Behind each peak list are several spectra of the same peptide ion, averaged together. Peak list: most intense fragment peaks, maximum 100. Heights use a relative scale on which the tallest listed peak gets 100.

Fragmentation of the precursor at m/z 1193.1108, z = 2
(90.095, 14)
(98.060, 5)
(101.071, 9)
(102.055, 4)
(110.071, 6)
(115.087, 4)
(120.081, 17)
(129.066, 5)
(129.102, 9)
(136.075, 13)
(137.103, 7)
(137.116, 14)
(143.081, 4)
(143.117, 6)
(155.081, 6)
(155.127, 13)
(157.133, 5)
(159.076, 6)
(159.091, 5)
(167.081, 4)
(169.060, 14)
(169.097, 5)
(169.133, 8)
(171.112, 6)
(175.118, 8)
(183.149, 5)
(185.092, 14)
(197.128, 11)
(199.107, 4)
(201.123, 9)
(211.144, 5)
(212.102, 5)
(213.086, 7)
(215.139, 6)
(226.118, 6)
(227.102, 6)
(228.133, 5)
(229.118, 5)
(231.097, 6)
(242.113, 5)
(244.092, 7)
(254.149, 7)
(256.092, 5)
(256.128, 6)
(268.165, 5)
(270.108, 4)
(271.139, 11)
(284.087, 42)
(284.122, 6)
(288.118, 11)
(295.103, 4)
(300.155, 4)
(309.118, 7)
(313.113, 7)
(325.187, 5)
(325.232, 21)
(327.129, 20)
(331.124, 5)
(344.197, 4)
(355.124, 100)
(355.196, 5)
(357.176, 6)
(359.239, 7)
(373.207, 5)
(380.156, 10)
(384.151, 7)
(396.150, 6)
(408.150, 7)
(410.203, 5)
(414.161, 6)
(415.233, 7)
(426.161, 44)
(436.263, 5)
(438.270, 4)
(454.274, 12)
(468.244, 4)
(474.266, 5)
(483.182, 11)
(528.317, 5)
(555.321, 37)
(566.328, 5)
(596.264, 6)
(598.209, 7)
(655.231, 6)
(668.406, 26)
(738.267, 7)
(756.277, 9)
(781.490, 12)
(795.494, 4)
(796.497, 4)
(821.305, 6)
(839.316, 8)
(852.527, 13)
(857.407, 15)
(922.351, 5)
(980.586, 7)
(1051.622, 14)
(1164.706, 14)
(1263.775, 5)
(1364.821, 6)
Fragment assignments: 101.071 imm(Q) | 102.055 imm(E) | 169.060 b2-NH3 | 244.092 internal-AGD | 270.108 internal-TEG-H2O | 271.139 internal-AQA | 284.087 b3-NH3 | 288.118 internal-TEG | 300.155 internal-EGL | 331.124 internal-GDGT | 355.124 b4-NH3 | 373.207 internal-TATV | 426.161 b5-NH3 | 483.182 b6-NH3 | 598.209 b7-NH3 | 655.231 b8-NH3 | 756.277 b9-NH3
First choice: ANDAAGDGTTTATVLAQAIITEGLK[-17.0265] (prob. 60%)

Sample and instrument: This sample is of Escherichia coli origin. Fragment ions were generated by HCD.